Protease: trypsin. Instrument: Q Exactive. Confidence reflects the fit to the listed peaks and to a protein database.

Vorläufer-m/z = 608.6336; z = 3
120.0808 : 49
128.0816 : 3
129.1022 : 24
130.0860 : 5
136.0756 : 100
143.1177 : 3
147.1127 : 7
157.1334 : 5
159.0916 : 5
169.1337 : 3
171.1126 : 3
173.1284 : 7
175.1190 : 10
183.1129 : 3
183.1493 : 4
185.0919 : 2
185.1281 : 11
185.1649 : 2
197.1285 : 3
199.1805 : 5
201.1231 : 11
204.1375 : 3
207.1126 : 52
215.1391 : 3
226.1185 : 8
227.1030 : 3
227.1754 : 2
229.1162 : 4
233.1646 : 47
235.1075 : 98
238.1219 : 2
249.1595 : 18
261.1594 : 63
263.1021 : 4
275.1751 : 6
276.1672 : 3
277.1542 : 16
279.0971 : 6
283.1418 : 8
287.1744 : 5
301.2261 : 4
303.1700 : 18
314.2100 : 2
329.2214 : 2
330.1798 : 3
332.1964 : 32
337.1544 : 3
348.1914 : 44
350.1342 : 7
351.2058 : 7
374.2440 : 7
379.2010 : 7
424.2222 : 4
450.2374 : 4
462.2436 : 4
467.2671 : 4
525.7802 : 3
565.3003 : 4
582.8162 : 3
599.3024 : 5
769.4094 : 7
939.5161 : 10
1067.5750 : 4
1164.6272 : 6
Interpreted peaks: 120.0808 is imm(F), 136.0756 is imm(Y), 143.1177 is internal GI-CO, 159.0916 is imm(W), 171.1126 is internal GI, 175.1190 is y1, 207.1126 is a2, 226.1185 is internal PQ, 235.1075 is b2, 263.1021 is internal DF, 276.1672 is y2, 279.0971 is internal YD, 283.1418 is internal PQG, 350.1342 is b3, 462.2436 is y3, 525.7802 is y9-NH3++, 582.8162 is y10++, 599.3024 is y4, 769.4094 is y6, 939.5161 is y8, 1067.5750 is y9, 1164.6272 is y10
Putative IDs: {"AYDFYPQGIGLHWTR": "99%"}
Modified residues: none
Molecular formula: C87H118N22O22
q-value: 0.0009
Precursor neutral mass: 1822.879 Da
Termini: one end was not made by the enzyme